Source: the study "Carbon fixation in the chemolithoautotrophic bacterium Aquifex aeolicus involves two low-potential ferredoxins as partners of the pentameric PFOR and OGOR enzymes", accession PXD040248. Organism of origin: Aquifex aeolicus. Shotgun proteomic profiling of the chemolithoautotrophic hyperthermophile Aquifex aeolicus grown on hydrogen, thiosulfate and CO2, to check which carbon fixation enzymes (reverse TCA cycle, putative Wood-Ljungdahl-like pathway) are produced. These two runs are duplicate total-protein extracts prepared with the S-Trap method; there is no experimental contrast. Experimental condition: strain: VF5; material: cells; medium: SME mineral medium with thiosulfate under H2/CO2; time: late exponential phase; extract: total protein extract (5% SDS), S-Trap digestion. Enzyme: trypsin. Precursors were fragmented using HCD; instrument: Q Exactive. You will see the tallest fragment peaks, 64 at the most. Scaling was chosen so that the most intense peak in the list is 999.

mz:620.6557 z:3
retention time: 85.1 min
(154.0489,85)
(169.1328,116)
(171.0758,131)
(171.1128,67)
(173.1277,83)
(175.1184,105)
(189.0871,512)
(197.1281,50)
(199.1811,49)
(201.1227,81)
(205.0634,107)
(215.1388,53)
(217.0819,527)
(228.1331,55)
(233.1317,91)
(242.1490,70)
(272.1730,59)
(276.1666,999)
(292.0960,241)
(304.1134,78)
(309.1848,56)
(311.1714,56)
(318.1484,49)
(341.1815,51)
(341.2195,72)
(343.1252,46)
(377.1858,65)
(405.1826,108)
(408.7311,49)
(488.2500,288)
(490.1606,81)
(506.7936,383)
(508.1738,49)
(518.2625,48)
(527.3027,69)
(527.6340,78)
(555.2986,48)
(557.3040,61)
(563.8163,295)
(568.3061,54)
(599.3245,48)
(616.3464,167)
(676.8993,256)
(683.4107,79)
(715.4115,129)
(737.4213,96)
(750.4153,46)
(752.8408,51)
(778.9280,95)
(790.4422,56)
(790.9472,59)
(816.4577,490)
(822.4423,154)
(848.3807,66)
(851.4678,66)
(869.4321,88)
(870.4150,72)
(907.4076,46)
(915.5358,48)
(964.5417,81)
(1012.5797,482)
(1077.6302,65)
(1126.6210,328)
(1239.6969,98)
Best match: SESGM[Oxidation]IINPVTVKPDTR - 99%
Calculated monoisotopic mass: 1858.9459 Da
Share of listed intensity explained: 81%
Bonds covered: 14 of 16
Protein: Inosine-5'-monophosphate dehydrogenase (guaB, O67820)
Protein's organism: Aquifex aeolicus
Neutral mass: 1858.945 Da
Order not shown by the fragments: S1-E2, P14-D15
Peak annotations: 276.1666 (y2) | 217.0819 (b2) | 189.0871 (a2) | 816.4577 (y7) | 1012.5797 (y9) | 506.7936 (y9(2+)) | 1126.6210 (y10) | 563.8163 (y10(2+)) | 488.2500 (y4) | 676.8993 (y12(2+)) | 292.0960 (SGM[Oxidation] internal) | 616.3464 (y5) | 822.4423 (y15(2+)) | 715.4115 (y6) | 169.1328 (PV-CO internal) | 405.1826 (SGM[Oxidation]I internal) | 205.0634 (GM[Oxidation] internal) | 175.1184 (y1) | 1239.6969 (y11) | 778.9280 (y14(2+)) | 173.1277 (VT-CO internal) | 201.1227 (VT internal) | 490.1606 (b5-H2O) | 304.1134 (b3) | 341.2195 (IIN internal) | 848.3807 (b8) | 790.9472 (y15-CH4SO(2+)+i) | 311.1714 (NPV internal) | 790.4422 (y15-CH4SO(2+)) | 228.1331 (IN internal) | 341.1815 (KPD internal) | 197.1281 (PV internal) | 408.7311 (y7(2+)) | 318.1484 (GM[Oxidation]I internal) | 508.1738 (b5) | 599.3245 (precursor-CH4SO(3+)) | 555.2986 (y10-NH3(2+)) | 915.5358 (y8) | 343.1252 (b4-H2O) | 750.4153 (y13(2+))